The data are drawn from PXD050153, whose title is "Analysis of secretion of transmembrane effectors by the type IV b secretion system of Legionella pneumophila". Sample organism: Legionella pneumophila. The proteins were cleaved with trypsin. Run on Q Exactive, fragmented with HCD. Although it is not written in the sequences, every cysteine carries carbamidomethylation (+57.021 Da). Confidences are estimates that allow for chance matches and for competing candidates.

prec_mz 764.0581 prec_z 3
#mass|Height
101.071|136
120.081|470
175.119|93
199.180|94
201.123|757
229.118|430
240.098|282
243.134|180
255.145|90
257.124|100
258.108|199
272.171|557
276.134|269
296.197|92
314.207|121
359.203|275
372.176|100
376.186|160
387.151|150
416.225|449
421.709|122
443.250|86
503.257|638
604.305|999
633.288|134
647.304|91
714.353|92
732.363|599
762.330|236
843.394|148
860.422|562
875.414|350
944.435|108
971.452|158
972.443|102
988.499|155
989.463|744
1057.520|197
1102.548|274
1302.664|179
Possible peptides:
1) DLFQEELISLIEQQTSGSPR [confident]
Mods: none
Precursor error: +1.6 ppm
Protein: Tol-Pal system protein TolQ (tolQ, A0A2S6ERX1)
Protein positions: 209-228
Species: Legionella pneumophila
Observed mass: 2289.152 Da
Stretches of unproven order: D1-L2, Q4-E5, S9-L10
Fragment annotation: 604.305 (y6); 201.123 (a2); 989.463 (y9); 503.257 (y5); 732.363 (y7); 860.422 (y8); 272.171 (y2); 120.081 (F immonium); 416.225 (y4); 229.118 (b2); 875.414 (b7); 240.098 (int. QE-18); 359.203 (y3); 1102.548 (y10); 276.134 (int. FQ); 762.330 (b6); 258.108 (int. QE); 1057.520 (b9-18); 243.134 (int. EL); 1302.664 (y12); 376.186 (b3); 971.452 (y9-18); 988.499 (b8); 387.151 (int. QEE); 843.394 (y8-17); 101.071 (Q immonium); 633.288 (b5); 421.709 (y8-18^2); 314.207 (int. LIS); 972.443 (y9-17); 372.176 (int. EEL); 257.124 (int. QQ); 175.119 (y1); 296.197 (int. LIS-18); 714.353 (y7-18); 255.145 (y2-17); 443.250 (int. ELIS)